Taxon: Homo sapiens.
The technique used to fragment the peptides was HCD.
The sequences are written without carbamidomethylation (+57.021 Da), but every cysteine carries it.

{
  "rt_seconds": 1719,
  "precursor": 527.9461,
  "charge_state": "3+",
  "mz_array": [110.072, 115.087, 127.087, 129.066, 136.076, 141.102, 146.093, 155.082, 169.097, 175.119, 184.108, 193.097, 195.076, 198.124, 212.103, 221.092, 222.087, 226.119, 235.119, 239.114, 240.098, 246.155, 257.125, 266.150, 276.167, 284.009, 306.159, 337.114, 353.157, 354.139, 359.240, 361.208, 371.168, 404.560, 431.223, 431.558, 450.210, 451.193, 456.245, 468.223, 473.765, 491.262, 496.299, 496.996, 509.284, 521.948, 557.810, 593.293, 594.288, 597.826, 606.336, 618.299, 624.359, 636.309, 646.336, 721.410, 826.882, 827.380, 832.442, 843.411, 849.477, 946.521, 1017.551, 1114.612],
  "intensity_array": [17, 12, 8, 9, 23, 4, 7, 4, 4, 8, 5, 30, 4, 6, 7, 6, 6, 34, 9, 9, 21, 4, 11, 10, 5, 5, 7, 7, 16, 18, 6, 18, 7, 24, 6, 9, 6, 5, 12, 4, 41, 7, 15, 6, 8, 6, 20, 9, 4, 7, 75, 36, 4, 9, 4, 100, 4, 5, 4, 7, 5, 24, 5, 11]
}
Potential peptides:
* QQNPPAPQPQHLAR: 99%
Precursor mass error: -0.4 ppm
Matched intensity: 76%
Cleavages seen: 12 of 13
From protein: Cleavage stimulation factor subunit 2 tau variant (CSTF2T, Q9H0L4)
Protein positions: 231-244
Neutral mass: 1580.816 Da
Fragment assignments: imm. H (110.07), int PA-28 (141.10), int PA (169.10), y1 (175.12), int NP-28 (184.11), int PQ-28 (198.12), int NP (212.10), int PQ (226.12), b2-18 (239.11), b2-17 (240.10), y2 (246.16), b2 (257.13), int PPA (266.15), b3-18 (353.16), b3-17 (354.14), y3 (359.24), y6^2 (361.21), b3 (371.17), y11^3 (404.56), b4-18 (450.21), b4-17 (451.19), b4 (468.22), y8^2 (473.77), int PPAPQ (491.26), y4 (496.30), y9^2 (509.28), precursor-18^3 (521.95), y10^2 (557.81), y11-17^2 (597.83), y11^2 (606.34), b6-18 (618.30), y5 (624.36), b6 (636.31), y6 (721.41), y7-17 (832.44), b8-18 (843.41), y7 (849.48), y8 (946.52), y9 (1017.55), y10 (1114.61)